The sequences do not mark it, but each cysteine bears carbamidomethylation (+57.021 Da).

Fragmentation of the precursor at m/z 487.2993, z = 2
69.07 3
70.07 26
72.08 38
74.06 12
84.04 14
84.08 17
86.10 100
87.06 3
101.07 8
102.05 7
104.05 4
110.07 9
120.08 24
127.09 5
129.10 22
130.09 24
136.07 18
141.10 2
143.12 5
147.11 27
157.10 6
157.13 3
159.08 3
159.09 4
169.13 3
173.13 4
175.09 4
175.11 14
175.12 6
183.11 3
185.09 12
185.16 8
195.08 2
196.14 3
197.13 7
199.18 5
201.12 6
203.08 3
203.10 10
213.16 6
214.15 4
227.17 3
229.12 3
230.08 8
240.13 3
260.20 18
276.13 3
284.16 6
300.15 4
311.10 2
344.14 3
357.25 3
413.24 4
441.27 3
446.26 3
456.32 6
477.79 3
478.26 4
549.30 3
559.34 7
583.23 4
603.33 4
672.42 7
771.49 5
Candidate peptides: {"TSLLIGELK": 0.99}
Mods: none
Elemental formula: C44H80N10O14
Calculated monoisotopic mass: 972.5855 Da
Bond coverage: 5 of 8
Source protein: Ig-like domain-containing protein (A0A671TM78)
Protein positions: 109-117
Order not shown by the fragments: T1-L3, G6-E7
Labelled peaks: 147.11 y1 | 260.20 y2 | 446.26 y4 | 559.34 y5 | 672.42 y6 | 129.10 y1-H2O | 130.09 y1-NH3 | 284.16 b3-H2O | 74.06 a1 | 300.15 IGE internal | 413.24 LIGE internal | 84.04 imm E-H2O | 84.08 imm K-NH3 | 86.10 imm L/I | 102.05 imm E

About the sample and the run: Species of origin: Sparus aurata. Skin mucus diluted, solubilised with DTT/EDTA buffer, cleaned up with a 2D clean-up kit, SP3 preparation, trypsin/LysC digestion; nanoLC C18 (50 cm) on Q Exactive, positive DDA top-10 HCD. Recorded for this sample: material: skin mucus; treatment: hypoxia. Protein digestion was performed with trypsin. The peptides were measured on Q Exactive.